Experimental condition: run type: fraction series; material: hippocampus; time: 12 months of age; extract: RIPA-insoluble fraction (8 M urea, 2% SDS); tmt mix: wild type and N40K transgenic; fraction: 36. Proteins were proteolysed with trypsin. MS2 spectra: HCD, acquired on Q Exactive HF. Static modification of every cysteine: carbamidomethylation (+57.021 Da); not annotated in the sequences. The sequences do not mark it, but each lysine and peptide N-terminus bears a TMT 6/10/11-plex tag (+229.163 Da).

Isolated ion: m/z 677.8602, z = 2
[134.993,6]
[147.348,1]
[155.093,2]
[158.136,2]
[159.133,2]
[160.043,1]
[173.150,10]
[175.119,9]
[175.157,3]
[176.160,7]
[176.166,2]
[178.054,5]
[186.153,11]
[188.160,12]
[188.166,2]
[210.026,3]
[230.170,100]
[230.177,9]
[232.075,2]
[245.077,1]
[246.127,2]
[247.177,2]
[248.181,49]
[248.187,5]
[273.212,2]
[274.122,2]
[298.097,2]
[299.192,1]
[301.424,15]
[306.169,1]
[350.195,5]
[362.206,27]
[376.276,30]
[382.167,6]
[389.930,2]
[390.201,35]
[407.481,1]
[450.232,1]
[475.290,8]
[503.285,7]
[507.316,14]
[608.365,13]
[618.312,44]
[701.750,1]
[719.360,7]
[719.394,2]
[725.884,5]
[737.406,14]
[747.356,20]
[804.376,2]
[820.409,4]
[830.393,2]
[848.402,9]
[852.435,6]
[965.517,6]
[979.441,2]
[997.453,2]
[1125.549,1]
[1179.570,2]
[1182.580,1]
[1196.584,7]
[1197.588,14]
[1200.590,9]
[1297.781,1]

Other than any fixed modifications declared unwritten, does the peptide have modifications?
Nope.

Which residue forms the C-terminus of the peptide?
Lysine [K].

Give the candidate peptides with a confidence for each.
CIDETMK (confident)

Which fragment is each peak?
ion	m/z
intact tag	230.170
b3	618.312
b1	390.201
y1	376.276
a1	362.206
b4	747.356
y4	737.406
y2	507.316
y3	608.365
b5	848.402
a2	475.290
a4	719.360
b2	503.285
y5	852.435
y6	965.517
a5	820.409
y4-H2O	719.394
b5-H2O	830.393
b6	979.441
int(DE)	245.077